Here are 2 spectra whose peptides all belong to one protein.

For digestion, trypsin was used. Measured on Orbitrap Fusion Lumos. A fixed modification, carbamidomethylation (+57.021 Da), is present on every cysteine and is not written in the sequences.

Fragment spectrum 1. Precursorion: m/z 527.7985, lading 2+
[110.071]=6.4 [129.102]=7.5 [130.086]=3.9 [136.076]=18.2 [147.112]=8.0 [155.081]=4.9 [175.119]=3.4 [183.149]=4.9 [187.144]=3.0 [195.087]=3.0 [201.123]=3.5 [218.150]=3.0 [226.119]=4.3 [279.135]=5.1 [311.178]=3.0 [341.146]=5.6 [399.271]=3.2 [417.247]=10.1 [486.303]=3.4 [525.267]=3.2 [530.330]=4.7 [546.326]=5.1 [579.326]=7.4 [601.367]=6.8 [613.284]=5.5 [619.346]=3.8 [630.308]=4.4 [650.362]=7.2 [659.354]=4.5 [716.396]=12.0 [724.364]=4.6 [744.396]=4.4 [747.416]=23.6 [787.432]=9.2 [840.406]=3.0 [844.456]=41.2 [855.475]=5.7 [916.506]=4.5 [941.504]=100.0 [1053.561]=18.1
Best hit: LPGADAIGAAAK [99%]
Assigned peaks: y1-H2O 129.102, y1-NH3 130.086, y1 147.112, internal PG 155.081, a2 183.149, y2-NH3 201.123, y2 218.150, internal PGA 226.119, internal PGAD 341.146, y5 417.247, b6 525.267, y6 530.330, y7 601.367, y8 716.396, y9 787.432, y10 844.456, y11 941.504

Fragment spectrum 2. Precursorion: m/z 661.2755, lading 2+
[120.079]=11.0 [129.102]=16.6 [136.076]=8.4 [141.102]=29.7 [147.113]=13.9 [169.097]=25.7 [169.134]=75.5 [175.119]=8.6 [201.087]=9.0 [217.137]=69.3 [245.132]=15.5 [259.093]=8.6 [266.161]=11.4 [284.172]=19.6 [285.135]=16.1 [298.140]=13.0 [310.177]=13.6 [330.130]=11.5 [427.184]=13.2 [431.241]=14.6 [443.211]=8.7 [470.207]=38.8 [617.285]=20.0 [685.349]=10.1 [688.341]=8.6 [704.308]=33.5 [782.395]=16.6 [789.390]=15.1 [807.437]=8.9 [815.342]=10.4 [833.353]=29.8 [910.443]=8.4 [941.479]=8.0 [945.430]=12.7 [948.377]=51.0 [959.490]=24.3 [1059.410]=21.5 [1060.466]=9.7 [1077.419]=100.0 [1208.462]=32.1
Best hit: LMEDESFCYK [99%]
Assigned peaks: F immonium 120.079, y1-H2O 129.102, Y immonium 136.076, y1 147.113, a2 217.137, b2 245.132, y2 310.177, y3 470.207, y5 704.308, y6-H2O 815.342, y6 833.353, y7 948.377, y8-H2O 1059.410, y8 1077.419, y9 1208.462

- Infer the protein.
  PPIase cyclophilin-type domain-containing protein (g.31819, A0A1B6GAN2, Cuerna arida).

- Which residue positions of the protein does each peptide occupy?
  LPGADAIGAAAK (106-117), LMEDESFCYK (202-211).

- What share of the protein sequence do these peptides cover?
  The peptides include 22 of the 526 residues of the protein (4%).